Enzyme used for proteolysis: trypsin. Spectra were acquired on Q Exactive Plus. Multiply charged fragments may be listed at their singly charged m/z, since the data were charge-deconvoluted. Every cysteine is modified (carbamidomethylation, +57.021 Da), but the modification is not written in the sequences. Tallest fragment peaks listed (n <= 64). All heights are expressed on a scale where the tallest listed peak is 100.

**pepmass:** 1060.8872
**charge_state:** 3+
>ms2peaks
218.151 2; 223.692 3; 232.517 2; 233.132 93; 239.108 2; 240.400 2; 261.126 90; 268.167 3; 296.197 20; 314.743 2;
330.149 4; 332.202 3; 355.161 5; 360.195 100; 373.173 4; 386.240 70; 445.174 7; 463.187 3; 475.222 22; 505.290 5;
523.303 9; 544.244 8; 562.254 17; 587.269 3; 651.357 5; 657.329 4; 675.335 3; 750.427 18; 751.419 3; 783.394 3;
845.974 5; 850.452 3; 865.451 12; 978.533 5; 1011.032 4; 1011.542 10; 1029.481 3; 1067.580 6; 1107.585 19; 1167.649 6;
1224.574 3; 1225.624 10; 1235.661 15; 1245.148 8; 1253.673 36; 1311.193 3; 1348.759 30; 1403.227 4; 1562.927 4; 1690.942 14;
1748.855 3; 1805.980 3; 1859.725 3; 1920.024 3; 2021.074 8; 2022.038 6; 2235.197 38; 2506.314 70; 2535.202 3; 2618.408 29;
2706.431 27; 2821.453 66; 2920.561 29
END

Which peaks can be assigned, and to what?
y2	218.151
y4	386.240
y5	523.303
y6	651.357
y7	750.427
y8	865.451
y9	978.533
y10	1107.585
y11	1235.661
y12	1348.759
y16	1690.942
y16^2+	845.974
y17	1805.980
y18	1920.024
y19	2021.074
y19^2+	1011.032
y20^2+	1067.580
y21	2235.197
y22^2+	1167.649
y24	2506.314
y24^2+	1253.673
y26	2706.431
y27	2821.453
y28	2920.561
b2	261.126
b3	360.195
b4	475.222
b5	562.254
b6	675.335
y24-17^2+	1245.148
b3-64	296.197
b5-18	544.244
b6-18	657.329
b10-18	1029.481
a2	233.132
a3	332.202
int DSLG	373.173

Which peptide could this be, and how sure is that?
M[Oxidation]LVDSLGDVTITNDGATILKEIDVQHPAAK
Estimated probability: 0.99